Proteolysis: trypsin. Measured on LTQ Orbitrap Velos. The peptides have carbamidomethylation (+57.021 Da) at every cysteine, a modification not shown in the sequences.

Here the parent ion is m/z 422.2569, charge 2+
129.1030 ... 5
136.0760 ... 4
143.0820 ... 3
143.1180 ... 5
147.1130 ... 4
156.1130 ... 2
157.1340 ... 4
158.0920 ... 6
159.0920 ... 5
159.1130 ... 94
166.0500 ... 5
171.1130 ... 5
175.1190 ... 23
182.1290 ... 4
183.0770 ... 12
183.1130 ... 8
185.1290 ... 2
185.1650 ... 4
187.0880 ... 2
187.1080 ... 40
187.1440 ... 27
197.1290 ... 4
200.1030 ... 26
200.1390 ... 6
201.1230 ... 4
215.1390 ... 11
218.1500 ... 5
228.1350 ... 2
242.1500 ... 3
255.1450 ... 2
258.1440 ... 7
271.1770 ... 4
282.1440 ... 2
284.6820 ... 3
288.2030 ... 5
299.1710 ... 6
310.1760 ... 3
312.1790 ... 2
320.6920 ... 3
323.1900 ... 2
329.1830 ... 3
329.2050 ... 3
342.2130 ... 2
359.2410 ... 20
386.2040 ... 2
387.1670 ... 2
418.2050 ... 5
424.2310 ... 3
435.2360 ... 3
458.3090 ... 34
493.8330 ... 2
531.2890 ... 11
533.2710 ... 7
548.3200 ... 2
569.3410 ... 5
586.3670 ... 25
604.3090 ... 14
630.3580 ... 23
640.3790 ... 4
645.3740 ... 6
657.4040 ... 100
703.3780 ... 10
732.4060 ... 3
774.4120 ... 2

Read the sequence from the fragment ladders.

The precursor appears at m/z 422.2569 with charge 2+; its neutral mass is 842.499 Da.

y series, read from the C-terminus, beginning at water plus a proton (19.018):
y1 175.1190: +156.1012 = R
y2 288.2030: +113.0840 = L/I
y3 359.2410: +71.0380 = A
y4 458.3090: +99.0680 = V
y5 586.3670: +128.0580 = Q
y6 657.4040: +71.0370 = A
Delta (MH+ - last y): 186.10 = a gap that could be S + V

b ladder from the N-terminus, baseline proton = 1.007:
b2 187.1080: +186.1007 = a gap that could be S + V
b3 258.1440: +71.0360 = A
b4 386.2040: +128.0600 = Q

Putting the steps together: (186.1007 Da)AQVALR. This is not a full sequence. I and L are not distinguished.

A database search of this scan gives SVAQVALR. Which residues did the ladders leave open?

SV weighs 186.100, for the gap of 186.1007.
Total: 842.497 Da calculated, 842.499 Da from the precursor.

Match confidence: 0.99
Peak annotations: int. VA-CO = 143.1180, int. AL-CO = 157.1340, y1-NH3 = 158.0920, a2 = 159.1130, int. VA = 171.1130, y1 = 175.1190, int. AL = 185.1290, b2 = 187.1080, int. AQ = 200.1030, int. QV-CO = 200.1390, int. QV = 228.1350, b3 = 258.1440, y2-NH3 = 271.1770, y2 = 288.2030, int. VAQ = 299.1710, y6-NH3++ = 320.6920, y6++ = 329.2050, y3-NH3 = 342.2130, y3 = 359.2410, b4 = 386.2040, y4 = 458.3090, y5-NH3 = 569.3410, y5 = 586.3670, y6-NH3 = 640.3790, y6 = 657.4040